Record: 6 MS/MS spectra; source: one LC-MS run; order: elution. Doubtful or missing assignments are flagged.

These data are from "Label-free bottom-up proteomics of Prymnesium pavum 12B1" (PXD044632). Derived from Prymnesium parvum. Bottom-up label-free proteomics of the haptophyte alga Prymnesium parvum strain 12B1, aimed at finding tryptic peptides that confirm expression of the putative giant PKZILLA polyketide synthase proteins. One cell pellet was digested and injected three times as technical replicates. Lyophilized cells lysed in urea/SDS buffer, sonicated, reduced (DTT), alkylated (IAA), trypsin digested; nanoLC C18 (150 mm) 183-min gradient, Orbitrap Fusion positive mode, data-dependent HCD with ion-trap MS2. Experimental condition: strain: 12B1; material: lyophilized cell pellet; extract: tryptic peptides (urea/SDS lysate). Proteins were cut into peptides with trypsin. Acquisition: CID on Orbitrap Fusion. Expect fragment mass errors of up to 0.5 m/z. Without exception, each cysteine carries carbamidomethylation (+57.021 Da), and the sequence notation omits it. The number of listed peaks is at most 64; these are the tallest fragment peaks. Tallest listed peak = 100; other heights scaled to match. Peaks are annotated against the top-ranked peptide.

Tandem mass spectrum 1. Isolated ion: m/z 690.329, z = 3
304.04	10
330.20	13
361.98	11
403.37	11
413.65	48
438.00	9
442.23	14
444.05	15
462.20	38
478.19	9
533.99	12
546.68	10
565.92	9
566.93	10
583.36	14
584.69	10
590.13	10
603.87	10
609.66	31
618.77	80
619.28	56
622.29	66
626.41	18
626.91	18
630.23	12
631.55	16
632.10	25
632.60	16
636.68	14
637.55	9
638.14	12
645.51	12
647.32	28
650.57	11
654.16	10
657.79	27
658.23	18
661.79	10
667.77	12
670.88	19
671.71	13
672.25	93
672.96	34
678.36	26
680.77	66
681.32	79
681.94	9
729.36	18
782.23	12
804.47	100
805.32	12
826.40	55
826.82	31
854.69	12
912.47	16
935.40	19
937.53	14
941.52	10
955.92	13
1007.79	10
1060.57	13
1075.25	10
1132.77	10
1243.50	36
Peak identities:
729.36	y7
826.40	y8
413.65	y8++
941.52	y9
804.47	y15++
912.47	y17++
955.92	y18++
462.20	b5
1243.50	b12
622.29	b12++
670.88	b13++
Rank 1: SASDTPPTNKEDPPPVMSAK, probability 0.90
Monoisotopic mass: 2067.9783 Da
Protein: Arf-GAP domain-containing protein (AB1Y20_000338, A0AB34K7M9)
Organism: Prymnesium parvum
Precursor neutral mass: 2067.965 Da
Order taken from the database: S1-A2, D4-T5, P6-E11, P14-K20

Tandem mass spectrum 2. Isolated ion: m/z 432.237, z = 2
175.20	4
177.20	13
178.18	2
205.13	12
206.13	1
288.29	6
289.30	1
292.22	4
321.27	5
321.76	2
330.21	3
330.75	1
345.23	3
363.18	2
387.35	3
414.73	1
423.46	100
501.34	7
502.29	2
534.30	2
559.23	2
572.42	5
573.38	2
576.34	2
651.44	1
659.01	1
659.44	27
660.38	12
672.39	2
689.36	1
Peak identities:
175.20	y1
288.29	y2
387.35	y3
501.34	y4
572.42	y5
659.44	y6
330.21	y6++
205.13	b2
292.22	b3
363.18	b4
576.34	b6
321.27	y6-H2O++
345.23	b4-H2O
177.20	a2
423.46	precursor-H2O++
502.29	y4 iso1
573.38	y5 iso1
660.38	y6 iso1
Rank 1: GFSANVLR, probability 0.99
Monoisotopic mass: 862.4661 Da
Protein: ADP/ATP translocase (AB1Y20_013165, A0AB34IJT9)
Organism: Prymnesium parvum
Precursor neutral mass: 862.459 Da
Order taken from the database: G1-F2

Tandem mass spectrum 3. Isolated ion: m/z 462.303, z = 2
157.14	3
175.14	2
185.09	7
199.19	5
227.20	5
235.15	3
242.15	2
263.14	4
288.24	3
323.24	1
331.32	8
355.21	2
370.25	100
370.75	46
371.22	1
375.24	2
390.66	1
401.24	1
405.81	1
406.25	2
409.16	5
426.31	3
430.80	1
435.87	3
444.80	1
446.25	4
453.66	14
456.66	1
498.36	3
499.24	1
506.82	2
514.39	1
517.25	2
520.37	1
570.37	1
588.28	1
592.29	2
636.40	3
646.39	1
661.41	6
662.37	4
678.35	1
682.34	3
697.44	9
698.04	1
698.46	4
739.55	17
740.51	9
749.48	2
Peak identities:
175.14	y1
288.24	y2
739.55	y6
370.25	y6++
185.09	b2
636.40	b6
749.48	b7
740.51	y6 iso1
Rank 1: LAPQLLLR, probability 0.80
Precursor neutral mass: 922.591 Da

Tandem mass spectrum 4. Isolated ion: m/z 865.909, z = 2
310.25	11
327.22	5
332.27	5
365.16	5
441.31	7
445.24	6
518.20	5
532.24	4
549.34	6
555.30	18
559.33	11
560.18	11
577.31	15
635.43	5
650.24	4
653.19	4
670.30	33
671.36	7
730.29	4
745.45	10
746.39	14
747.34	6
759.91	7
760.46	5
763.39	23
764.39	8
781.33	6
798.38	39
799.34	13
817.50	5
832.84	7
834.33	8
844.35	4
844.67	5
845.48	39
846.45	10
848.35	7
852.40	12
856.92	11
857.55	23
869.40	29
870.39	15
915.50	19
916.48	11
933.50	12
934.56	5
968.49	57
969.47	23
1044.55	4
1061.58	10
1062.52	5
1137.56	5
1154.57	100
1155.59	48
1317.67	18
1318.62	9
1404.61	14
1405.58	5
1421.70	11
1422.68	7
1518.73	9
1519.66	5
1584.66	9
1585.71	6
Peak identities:
441.31	y3
555.30	y4
670.30	y5
798.38	y6
869.40	y7
968.49	y8
1154.57	y9
1317.67	y10
1404.61	y11
1518.73	y12
759.91	y12++
327.22	b3
577.31	b5
763.39	b6
933.50	b8
1061.58	b9
1421.70	b12
1584.66	b13
781.33	y6-NH3
852.40	y7-NH3
1137.56	y9-NH3
559.33	b5-H2O
560.18	b5-NH3
745.45	b6-H2O
746.39	b6-NH3
844.35	b7-H2O
845.48	b7-NH3
915.50	b8-H2O
1044.55	b9-NH3
549.34	a5
310.25	y2 or b3-NH3
856.92	precursor-H2O++
671.36	y5 iso1
747.34	b6-NH3 iso1
764.39	b6 iso1
799.34	y6 iso1
846.45	b7-NH3 iso1
870.39	y7 iso1
934.56	b8 iso1
969.47	y8 iso1
1062.52	b9 iso1
1155.59	y9 iso1
1318.62	y10 iso1
1405.58	y11 iso1
1422.68	b12 iso1
1519.66	y12 iso1
1585.71	b13 iso1
Rank 1: VLNSYWVAQDNMYK, probability 0.99
Monoisotopic mass: 1729.8134 Da
Protein: Ribosomal protein L15 (AB1Y20_006110, A0AB34J379)
Organism: Prymnesium parvum
Precursor neutral mass: 1729.803 Da
Order taken from the database: V1-L2

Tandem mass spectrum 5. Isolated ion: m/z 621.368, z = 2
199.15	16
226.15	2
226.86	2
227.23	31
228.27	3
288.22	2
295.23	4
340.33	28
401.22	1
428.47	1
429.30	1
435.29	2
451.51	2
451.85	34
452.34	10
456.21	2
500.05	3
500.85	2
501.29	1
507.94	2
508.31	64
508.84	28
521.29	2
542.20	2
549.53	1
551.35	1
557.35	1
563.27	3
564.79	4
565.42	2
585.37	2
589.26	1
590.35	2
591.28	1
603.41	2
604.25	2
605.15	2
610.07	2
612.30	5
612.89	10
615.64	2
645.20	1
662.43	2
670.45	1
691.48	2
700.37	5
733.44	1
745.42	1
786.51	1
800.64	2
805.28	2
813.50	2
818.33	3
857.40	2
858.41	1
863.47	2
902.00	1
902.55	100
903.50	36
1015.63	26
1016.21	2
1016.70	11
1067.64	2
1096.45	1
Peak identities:
563.27	y4
902.55	y7
451.85	y7++
1015.63	y8
508.31	y8++
564.79	y9++
227.23	b2
340.33	b3
1067.64	b9
199.15	a2
612.30	precursor-H2O++
903.50	y7 iso1
Rank 1: IILPNQQFLR, probability 0.99
Monoisotopic mass: 1240.7292 Da
Protein: Amine oxidase (AB1Y20_006570, A0AB34J111)
Organism: Prymnesium parvum
Precursor neutral mass: 1240.721 Da
Order taken from the database: P4-Q6, Q7-L9

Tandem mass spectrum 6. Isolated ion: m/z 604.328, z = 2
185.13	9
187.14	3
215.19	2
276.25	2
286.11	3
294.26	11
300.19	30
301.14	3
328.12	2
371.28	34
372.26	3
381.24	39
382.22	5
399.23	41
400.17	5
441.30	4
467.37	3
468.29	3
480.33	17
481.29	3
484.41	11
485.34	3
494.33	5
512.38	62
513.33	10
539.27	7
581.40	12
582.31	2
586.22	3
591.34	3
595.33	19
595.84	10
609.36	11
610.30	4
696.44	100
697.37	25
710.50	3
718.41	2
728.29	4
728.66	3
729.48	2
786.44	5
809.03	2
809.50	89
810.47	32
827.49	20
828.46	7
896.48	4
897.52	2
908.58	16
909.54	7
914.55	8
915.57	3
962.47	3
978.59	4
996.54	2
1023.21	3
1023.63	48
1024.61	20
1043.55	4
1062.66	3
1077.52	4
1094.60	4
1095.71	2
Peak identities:
294.26	y2
381.24	y3
480.33	y4
609.36	y5
696.44	y6
809.50	y7
908.58	y8
1023.63	y9
1094.60	y10
185.13	b2
300.19	b3
399.23	b4
512.38	b5
728.29	b7
827.49	b8
914.55	b9
276.25	y2-H2O
591.34	y5-H2O
1077.52	y10-NH3
494.33	b5-H2O
581.40	b6-H2O
710.50	b7-H2O
896.48	b9-H2O
1043.55	b10-H2O
371.28	a4
484.41	a5
595.33	precursor-H2O++
400.17	b4 iso1
481.29	y4 iso1
513.33	b5 iso1
582.31	b6-H2O iso1
610.30	y5 iso1
697.37	y6 iso1
810.47	y7 iso1
828.46	b8 iso1
909.54	y8 iso1
915.57	b9 iso1
1024.61	y9 iso1
1095.71	y10 iso1
Rank 1: LADVLSEVSFK, probability 0.99
Monoisotopic mass: 1206.6496 Da
Protein: protein-serine/threonine phosphatase (AB1Y20_009579, A0AB34K651)
Organism: Prymnesium parvum
Precursor neutral mass: 1206.641 Da
Order taken from the database: F10-K11